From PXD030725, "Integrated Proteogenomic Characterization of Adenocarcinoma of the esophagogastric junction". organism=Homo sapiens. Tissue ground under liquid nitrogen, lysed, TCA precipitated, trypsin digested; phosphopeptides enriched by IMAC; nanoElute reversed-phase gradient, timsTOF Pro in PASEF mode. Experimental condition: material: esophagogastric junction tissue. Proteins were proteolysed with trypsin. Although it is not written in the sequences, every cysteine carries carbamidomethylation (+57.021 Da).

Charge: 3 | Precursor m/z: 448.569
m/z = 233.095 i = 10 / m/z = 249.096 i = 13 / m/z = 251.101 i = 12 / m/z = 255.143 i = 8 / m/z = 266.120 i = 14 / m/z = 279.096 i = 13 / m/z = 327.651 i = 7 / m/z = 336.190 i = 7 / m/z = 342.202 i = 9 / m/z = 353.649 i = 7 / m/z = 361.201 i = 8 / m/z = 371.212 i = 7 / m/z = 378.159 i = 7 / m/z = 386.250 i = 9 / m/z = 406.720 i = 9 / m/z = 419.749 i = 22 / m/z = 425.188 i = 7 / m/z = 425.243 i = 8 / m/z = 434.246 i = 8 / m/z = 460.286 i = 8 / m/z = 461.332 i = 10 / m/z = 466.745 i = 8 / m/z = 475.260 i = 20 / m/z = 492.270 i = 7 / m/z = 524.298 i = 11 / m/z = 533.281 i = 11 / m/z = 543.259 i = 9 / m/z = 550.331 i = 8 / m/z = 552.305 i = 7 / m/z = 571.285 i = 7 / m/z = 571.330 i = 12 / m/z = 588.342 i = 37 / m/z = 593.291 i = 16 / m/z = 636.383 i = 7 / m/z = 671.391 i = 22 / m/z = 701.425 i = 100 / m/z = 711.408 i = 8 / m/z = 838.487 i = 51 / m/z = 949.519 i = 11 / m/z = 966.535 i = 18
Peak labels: 460.286: y(4), 588.342: y(5), 701.425: y(6), 838.487: y(7), 419.749: y(7)++, 966.535: y(8), 279.096: b(2), 378.159: b(3), 949.519: y(8)-NH3, 475.260: y(8)-NH3++, 524.298: y(9)-H2O++, 251.101: a(2)
Best hit: YDVQHLQTALR [almost certain]
Modifications: none; Monoisotopic mass: 1342.6993 Da; Backbone bonds with an ion: 6 of 10; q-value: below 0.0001; Precursor neutral mass: 1342.685 Da; Order not fixed by the main ion series: Y1-D2, T8-R11